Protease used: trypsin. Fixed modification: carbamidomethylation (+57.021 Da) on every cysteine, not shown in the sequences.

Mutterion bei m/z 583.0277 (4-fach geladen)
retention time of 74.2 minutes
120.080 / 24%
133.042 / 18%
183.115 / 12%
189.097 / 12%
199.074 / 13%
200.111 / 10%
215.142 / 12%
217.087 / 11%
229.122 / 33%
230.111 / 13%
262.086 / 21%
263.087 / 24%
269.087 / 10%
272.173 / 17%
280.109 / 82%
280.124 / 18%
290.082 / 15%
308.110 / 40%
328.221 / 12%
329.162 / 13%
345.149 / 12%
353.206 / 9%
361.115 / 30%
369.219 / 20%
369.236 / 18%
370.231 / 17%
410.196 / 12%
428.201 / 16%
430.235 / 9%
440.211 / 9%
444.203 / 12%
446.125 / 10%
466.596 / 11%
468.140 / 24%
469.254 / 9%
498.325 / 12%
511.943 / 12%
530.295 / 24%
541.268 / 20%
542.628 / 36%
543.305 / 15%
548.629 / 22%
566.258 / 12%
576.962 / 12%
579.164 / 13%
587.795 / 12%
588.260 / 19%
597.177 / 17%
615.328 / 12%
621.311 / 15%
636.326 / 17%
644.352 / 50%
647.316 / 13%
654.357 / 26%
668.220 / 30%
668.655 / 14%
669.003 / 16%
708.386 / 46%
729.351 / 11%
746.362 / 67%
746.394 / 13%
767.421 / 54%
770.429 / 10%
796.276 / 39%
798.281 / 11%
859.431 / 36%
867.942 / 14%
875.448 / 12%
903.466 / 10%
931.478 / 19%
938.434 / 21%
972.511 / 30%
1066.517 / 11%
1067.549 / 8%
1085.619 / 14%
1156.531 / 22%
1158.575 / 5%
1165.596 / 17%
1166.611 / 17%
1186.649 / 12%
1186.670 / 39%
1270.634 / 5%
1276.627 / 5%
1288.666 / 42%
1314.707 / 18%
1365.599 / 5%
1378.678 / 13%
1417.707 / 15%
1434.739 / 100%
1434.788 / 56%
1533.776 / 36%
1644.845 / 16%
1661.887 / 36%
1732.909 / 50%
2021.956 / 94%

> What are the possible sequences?
CFCEAQVFIDRDQYKPPR (confident, 99%)

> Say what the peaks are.
120.08 (imm. F), 133.04 (a1+), 262.09 (internal-CE-CO), 272.17 (y2+), 280.11 (a2+), 290.08 (internal-CE), 308.11 (b2+), 361.12 (internal-CEA), 369.22 (y3+), 468.14 (b3+), 511.94 (y12+++), 530.30 (y8++), 579.16 (b4-H2O+), 587.80 (y9++), 597.18 (b4+), 621.31 (y15+++), 644.35 (y10++), 668.22 (b5+), 767.42 (y12++), 796.28 (b6+), 903.47 (y7+), 931.48 (y15++), 1270.63 (y10-NH3+), 1417.71 (y11-NH3+), 1434.74 (y11+), 1644.85 (y13-NH3+), 1661.89 (y13+), 1732.91 (y14+), 2021.96 (y16+)

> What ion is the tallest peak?
m/z 1434.739 is assigned as y11+, that is, the last 11 residues (FIDRDQYKPPR), charge 1+.

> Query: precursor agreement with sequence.
By calculation the m/z is 583.0268, which means an error of +1.6 ppm.

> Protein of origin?
Otoferlin (D915_003628, A0A4E0S279), residues 997 to 1014.

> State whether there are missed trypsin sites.
After R11; 1 in total.